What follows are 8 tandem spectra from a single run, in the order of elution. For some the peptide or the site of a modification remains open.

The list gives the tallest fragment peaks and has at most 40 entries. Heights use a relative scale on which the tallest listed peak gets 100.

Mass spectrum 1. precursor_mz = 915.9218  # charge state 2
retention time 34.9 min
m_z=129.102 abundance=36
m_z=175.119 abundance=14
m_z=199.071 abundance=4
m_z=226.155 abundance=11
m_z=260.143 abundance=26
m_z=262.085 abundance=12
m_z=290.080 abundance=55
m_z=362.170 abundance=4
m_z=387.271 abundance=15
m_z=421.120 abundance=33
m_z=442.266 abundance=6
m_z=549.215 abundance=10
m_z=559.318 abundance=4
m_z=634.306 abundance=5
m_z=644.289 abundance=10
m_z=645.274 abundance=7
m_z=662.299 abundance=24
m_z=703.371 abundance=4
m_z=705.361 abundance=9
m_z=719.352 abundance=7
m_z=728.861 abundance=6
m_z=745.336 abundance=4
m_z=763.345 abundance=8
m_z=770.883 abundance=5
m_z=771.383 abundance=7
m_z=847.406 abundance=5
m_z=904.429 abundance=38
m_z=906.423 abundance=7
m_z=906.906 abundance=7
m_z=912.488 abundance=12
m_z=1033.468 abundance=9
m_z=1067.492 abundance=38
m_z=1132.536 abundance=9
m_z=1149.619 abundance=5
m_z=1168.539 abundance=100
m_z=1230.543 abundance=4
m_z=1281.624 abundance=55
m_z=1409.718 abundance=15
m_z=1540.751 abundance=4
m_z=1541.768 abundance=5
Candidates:
- C[+57.0215]EMKITYGQC[+57.0215]GDVLR with an M+1 precursor (very high, 99%)
Intensity explained: 82%
Assignments: {"y1": 175.119, "int. MK": 260.143, "a2": 262.085, "b2": 290.080, "y3": 387.271, "b3": 421.120, "b4": 549.215, "y5": 559.318, "a5": 634.306, "b5-H2O": 644.289, "b5-NH3": 645.274, "b5": 662.299, "y12 2+": 705.361, "y6": 719.352, "b6-H2O": 745.336, "b6": 763.345, "y13 2+": 770.883, "y13 2+ iso1": 771.383, "y7": 847.406, "y8": 904.429, "p-NH3 2+": 906.906, "y9": 1067.492, "y10": 1168.539, "y11": 1281.624, "y12": 1409.718, "y13": 1540.751, "y13 iso1": 1541.768}

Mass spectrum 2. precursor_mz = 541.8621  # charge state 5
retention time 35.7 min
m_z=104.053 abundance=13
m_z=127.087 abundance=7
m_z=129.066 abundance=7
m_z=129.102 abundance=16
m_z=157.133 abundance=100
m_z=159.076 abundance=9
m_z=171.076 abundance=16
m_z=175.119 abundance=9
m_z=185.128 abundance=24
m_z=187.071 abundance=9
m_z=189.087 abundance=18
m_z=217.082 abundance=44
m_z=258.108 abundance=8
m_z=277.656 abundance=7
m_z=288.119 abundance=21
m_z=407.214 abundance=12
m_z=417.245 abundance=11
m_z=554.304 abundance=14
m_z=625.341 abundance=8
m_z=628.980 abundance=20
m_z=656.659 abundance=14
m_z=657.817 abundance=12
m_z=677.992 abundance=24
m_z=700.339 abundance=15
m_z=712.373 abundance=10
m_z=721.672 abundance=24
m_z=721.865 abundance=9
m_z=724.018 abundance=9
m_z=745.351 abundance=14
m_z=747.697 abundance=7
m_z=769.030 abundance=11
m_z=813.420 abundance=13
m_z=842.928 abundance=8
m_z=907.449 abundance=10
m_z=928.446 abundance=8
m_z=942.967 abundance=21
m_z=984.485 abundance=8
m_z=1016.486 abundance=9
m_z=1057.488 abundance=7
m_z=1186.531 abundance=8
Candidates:
- AITDAAMM[+15.9949]AEELKKEQ[+0.9840]DTSAHLER (high, 90%)
- AITDAAM[+15.9949]MAEELKKEQ[+0.9840]DTSAHLER (very low, 10%)
Intensity explained: 88%
Assignments under the best match: {"imm. M": 104.053, "a2": 157.133, "int. SA": 159.076, "int. TS-H2O": 171.076, "y1": 175.119, "b2": 185.128, "int. DA": 187.071, "int. TS": 189.087, "int. TD": 217.082, "int. DAA": 258.108, "y4 2+": 277.656, "int. TDA": 288.119, "y7 2+": 407.214, "y3": 417.245, "y4": 554.304, "y5": 625.341, "y16 3+": 628.980, "y11 2+": 657.817, "y17 3+": 677.992, "y6": 712.373, "y18 3+": 721.672, "y12 2+": 721.865, "y19 3+": 745.351, "y20 3+": 769.030, "y7": 813.420, "y14 2+": 842.928, "y15 2+": 907.449, "y8": 928.446, "y16 2+": 942.967, "y17-CH4SO 2+": 984.485, "y17 2+": 1016.486, "y9": 1057.488, "y10": 1186.531}

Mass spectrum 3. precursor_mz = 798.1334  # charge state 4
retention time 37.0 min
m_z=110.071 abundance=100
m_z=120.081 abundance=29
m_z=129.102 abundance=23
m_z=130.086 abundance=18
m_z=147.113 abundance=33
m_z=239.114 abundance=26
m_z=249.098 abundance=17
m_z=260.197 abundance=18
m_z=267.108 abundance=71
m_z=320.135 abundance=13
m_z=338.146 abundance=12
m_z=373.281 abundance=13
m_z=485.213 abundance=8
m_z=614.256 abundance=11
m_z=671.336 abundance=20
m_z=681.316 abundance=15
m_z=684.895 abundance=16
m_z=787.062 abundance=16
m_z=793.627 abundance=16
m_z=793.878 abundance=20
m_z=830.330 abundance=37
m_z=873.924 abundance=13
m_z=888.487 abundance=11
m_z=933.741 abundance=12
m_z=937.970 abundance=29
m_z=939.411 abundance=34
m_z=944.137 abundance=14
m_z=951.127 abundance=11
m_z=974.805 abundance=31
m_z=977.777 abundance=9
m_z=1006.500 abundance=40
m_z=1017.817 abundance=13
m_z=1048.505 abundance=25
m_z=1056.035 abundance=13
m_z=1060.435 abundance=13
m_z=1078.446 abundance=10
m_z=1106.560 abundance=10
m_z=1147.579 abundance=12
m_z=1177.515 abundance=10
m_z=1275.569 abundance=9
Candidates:
- HEAFETDFTVHKDRVNDVC[+57.0215]TNGQDLIK with an M+1 precursor (very high, 99%)
Intensity explained: 92%
Assignments: {"imm. H": 110.071, "imm. F": 120.081, "y1-H2O": 129.102, "y1-NH3": 130.086, "y1": 147.113, "a2": 239.114, "b2-H2O": 249.098, "y2": 260.197, "b2": 267.108, "b3-H2O": 320.135, "b3": 338.146, "y3": 373.281, "b4": 485.213, "b5": 614.256, "y17 3+": 671.336, "b17 3+": 681.316, "y20 3+": 787.062, "p-NH3 4+": 793.627, "p-NH3 4+ iso1": 793.878, "b7": 830.330, "y15 2+": 873.924, "y16 2+": 937.970, "b24 3+": 939.411, "y24 3+": 951.127, "y25 3+": 974.805, "y17 2+": 1006.500, "y26 3+": 1017.817, "y9": 1048.505, "y18 2+": 1056.035, "b9-H2O": 1060.435, "b9": 1078.446, "y19 2+": 1106.560, "y10": 1147.579, "b10": 1177.515}

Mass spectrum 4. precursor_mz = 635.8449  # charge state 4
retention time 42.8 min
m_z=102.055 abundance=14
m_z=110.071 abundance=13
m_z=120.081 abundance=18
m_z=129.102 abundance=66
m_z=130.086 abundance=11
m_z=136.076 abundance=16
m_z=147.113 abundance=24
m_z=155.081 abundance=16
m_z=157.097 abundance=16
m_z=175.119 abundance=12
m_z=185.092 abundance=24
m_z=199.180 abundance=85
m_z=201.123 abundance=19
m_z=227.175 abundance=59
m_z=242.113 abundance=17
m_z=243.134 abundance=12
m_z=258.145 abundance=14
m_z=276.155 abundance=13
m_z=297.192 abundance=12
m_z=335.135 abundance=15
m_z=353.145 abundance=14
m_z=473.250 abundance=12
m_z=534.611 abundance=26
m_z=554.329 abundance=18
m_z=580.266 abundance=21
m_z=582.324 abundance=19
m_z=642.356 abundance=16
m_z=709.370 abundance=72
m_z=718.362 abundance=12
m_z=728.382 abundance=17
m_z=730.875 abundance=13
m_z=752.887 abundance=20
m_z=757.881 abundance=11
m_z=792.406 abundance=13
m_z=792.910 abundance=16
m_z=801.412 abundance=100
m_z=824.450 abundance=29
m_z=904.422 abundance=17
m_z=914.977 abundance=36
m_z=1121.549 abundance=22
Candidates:
- LLEPGSLGGIPSPAKSEEQKMIEK with an M+2 precursor (high, 90%)
Intensity explained: 78%
Assignments: {"imm. E": 102.055, "y1-H2O": 129.102, "y1-NH3": 130.086, "y1": 147.113, "int. PG": 155.081, "int. PS-CO": 157.097, "int. PS": 185.092, "a2": 199.180, "int. SL": 201.123, "b2": 227.175, "int. PGS": 242.113, "int. LE": 243.134, "y2-H2O": 258.145, "y2": 276.155, "int. PAK": 297.192, "y12 3+": 473.250, "y14 3+": 534.611, "y12 2+": 709.370, "y21 3+": 728.382, "y13 2+": 752.887, "y14-H2O 2+": 792.406, "y14-H2O 2+ iso1": 792.910, "y14 2+": 801.412, "b9": 824.450, "y17 2+": 914.977, "y9": 1121.549}

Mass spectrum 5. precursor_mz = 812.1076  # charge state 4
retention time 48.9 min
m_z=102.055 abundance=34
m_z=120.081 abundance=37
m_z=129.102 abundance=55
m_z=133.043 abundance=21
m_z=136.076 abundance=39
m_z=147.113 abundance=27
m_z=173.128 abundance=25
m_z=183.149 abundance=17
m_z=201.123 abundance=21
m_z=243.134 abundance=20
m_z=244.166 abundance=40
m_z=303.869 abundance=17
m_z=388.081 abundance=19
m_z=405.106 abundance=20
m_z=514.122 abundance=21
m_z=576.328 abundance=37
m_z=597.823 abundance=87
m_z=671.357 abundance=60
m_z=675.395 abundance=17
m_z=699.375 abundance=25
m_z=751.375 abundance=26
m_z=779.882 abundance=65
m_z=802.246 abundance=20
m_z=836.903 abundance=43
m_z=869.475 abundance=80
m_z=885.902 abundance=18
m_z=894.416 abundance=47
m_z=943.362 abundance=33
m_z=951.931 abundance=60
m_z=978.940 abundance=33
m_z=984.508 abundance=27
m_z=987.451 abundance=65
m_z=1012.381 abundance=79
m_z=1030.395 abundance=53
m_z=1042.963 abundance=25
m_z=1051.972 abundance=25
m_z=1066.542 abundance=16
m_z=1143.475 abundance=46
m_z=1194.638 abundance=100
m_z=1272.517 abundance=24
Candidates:
- C[+39.9949]EDC[+57.0215]GKPLSIEADDNGC[+57.0215]FPLDGHVLC[+57.0215]RK (moderate, 70%)
Assignments: {"imm. E": 102.055, "imm. F": 120.081, "y1-H2O": 129.102, "imm. C(cam)": 133.043, "y1": 147.113, "int. LS-CO": 173.128, "int. LS": 201.123, "int. IE": 243.134, "b3": 388.081, "int. EDC[+57.0215]": 405.106, "y4": 576.328, "y10 2+": 597.823, "y11 2+": 671.357, "y5": 675.395, "y12 2+": 751.375, "y13 2+": 779.882, "y14 2+": 836.903, "y7": 869.475, "y15-NH3 2+": 885.902, "y15 2+": 894.416, "b8": 943.362, "y16 2+": 951.931, "y17-NH3 2+": 978.940, "y8": 984.508, "y17 2+": 987.451, "b9-H2O": 1012.381, "b9": 1030.395, "y18-H2O 2+": 1042.963, "y18 2+": 1051.972, "b10": 1143.475, "y10": 1194.638, "b11": 1272.517}

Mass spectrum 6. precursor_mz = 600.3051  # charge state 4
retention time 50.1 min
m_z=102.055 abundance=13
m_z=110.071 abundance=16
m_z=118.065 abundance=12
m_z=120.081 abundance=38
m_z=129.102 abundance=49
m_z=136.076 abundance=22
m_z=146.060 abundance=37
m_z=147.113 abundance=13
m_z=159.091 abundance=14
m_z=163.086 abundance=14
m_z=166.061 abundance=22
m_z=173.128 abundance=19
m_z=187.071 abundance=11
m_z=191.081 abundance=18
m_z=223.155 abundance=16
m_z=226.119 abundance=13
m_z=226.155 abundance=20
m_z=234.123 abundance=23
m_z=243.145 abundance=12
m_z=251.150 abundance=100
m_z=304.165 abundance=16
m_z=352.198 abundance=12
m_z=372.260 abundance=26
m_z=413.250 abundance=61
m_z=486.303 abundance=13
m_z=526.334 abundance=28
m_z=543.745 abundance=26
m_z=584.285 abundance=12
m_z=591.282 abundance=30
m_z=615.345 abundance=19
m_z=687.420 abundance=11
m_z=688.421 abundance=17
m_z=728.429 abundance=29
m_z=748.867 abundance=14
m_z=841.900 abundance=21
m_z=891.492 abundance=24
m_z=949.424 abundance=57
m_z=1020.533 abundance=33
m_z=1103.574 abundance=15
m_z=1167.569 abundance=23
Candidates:
- NKGITWGEETLM[+15.9949]EYLENPKK with an M+2 precursor (very high, 98%)
Intensity explained: 40%
Assignments: {"imm. E": 102.055, "y1-H2O": 129.102, "imm. Y": 136.076, "y1": 147.113, "imm. W": 159.091, "b2-NH3": 226.119, "b2": 243.145, "y3": 372.260, "b4": 413.250, "y4": 486.303, "y9 2+": 584.285, "y5": 615.345, "y6": 728.429, "y7": 891.492, "y8": 1020.533, "y9-CH4SO": 1103.574, "y9": 1167.569}

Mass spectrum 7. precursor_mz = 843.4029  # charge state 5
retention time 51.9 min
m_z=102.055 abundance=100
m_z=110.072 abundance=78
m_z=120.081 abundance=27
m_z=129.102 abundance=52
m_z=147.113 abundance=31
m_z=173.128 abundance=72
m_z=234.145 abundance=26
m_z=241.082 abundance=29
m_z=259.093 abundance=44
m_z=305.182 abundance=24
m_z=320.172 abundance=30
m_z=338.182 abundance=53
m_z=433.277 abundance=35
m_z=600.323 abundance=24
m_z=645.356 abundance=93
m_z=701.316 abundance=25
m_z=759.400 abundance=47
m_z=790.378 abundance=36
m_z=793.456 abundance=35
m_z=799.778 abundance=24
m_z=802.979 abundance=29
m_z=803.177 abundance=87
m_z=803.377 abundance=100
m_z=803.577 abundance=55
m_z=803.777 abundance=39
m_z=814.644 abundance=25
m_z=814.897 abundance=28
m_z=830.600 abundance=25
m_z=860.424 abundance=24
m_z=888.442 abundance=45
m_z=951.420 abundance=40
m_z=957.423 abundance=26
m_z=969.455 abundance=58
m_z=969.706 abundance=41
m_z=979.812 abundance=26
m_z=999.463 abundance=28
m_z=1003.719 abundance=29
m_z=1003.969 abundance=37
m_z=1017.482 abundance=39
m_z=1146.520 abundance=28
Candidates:
- SIHSFM[+15.9949]THPEFAIEEELPRTPLLDEEEEENPDKASK with an M+2 precursor (high, 85%)
Intensity explained: 75%
Assignments: {"imm. E": 102.055, "imm. H": 110.072, "imm. F": 120.081, "y1-H2O": 129.102, "y1": 147.113, "a2": 173.128, "y2": 234.145, "int. EE-H2O": 241.082, "int. EE": 259.093, "y3": 305.182, "b3-H2O": 320.172, "b3": 338.182, "y4": 433.277, "y6": 645.356, "b12 2+": 701.316, "y7": 759.400, "b20 3+": 790.378, "y34 5+": 802.979, "y34 5+ iso1": 803.177, "y34 5+ iso2": 803.377, "y34 5+ iso3": 803.577, "b22 3+": 860.424, "y8": 888.442, "b16 2+": 951.420, "b8": 957.423, "y9": 1017.482, "y10": 1146.520}

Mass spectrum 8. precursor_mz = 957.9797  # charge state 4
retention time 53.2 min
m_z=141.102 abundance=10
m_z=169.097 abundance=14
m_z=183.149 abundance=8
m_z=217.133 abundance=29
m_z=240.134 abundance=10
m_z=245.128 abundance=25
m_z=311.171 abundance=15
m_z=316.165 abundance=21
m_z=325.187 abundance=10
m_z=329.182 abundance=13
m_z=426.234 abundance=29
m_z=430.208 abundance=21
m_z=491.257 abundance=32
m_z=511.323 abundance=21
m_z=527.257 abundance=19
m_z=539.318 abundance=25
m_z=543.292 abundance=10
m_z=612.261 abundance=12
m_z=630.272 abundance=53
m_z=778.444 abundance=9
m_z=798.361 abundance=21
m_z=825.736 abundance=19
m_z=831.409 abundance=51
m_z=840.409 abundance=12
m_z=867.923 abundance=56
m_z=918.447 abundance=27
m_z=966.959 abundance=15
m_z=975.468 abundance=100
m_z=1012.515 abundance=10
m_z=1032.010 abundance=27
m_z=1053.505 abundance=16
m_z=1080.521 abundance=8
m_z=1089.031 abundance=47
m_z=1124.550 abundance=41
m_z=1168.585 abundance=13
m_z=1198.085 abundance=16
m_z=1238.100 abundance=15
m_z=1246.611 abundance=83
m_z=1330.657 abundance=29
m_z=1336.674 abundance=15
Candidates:
- ITNPLPAASSTDPAPFANINTPVLQEDYRQDSQTR with an M+1 precursor (high, 90%)
Intensity explained: 87%
Assignments: {"int. PA-CO": 141.102, "int. PA": 169.097, "int. PF-CO": 217.133, "int. PAA": 240.134, "int. PF": 245.128, "b3-H2O": 311.171, "int. APF": 316.165, "int. NPL": 325.187, "b3": 329.182, "b4": 426.234, "int. PFAN": 430.208, "y4": 491.257, "a5": 511.323, "y8 2+": 527.257, "b5": 539.318, "int. PFANI": 543.292, "b8": 778.444, "y21 3+": 831.409, "y14 2+": 867.923, "y15 2+": 918.447, "y16-NH3 2+": 966.959, "y16 2+": 975.468, "y17 2+": 1032.010, "y8": 1053.505, "y18-NH3 2+": 1080.521, "y18 2+": 1089.031, "y19 2+": 1124.550, "b12": 1168.585, "y20 2+": 1198.085, "y21-NH3 2+": 1238.100, "y21 2+": 1246.611, "y23 2+": 1330.657, "b14": 1336.674}

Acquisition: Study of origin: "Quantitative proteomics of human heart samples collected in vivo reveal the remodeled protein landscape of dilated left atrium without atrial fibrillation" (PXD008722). Sample: Homo sapiens. Sample conditions: material: right atrium biopsy; clinical group: mitral valve regurgitation; fraction: 11. Protein digestion was performed with trypsin. The fragmentation method was HCD, and the measurements were made on Q Exactive.